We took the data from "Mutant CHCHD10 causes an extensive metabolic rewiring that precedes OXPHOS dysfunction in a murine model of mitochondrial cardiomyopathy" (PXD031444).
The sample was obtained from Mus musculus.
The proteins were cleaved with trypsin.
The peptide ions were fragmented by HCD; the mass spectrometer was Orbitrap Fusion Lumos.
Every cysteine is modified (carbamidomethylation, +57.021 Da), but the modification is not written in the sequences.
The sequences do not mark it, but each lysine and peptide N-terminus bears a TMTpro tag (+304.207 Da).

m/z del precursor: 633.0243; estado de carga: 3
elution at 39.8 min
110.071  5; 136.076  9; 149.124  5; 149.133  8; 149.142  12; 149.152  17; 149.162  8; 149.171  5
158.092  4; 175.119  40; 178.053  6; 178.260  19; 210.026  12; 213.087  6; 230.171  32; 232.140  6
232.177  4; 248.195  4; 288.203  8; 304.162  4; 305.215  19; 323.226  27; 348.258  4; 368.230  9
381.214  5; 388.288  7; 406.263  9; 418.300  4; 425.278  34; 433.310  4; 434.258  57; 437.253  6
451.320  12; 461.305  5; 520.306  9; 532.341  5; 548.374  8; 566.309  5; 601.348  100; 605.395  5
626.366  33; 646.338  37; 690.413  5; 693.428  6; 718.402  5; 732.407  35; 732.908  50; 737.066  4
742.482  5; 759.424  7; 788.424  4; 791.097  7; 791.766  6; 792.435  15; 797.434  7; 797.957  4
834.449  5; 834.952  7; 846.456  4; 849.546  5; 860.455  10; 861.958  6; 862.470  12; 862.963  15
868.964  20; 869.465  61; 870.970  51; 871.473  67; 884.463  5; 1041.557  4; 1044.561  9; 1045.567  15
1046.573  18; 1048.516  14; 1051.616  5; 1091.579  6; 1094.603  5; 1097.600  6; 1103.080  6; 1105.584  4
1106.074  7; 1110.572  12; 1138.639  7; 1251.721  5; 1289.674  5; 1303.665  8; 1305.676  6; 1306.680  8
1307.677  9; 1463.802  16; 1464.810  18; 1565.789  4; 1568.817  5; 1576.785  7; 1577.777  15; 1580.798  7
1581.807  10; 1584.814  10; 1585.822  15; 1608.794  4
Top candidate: EPDLSSDIKER
ID confidence: 99%
Modifications: only the fixed ones
Matched intensity: 31%
Bonds covered: 7 of 10
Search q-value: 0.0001
Neutral mass: 1896.051 Da
Matched peaks:
175.119,y1
304.162,y2
849.546,y4
425.278,y4^2+
1051.616,y6
1138.639,y7
1251.721,y8
626.366,y8^2+
1463.802,y10
732.407,y10^2+
434.258,b1
646.338,b3
759.424,b4
846.456,b5
1048.516,b7
158.092,y1-NH3
406.263,a1
305.215,tag ion
732.908,y10^2+ 13C
1464.810,y10 13C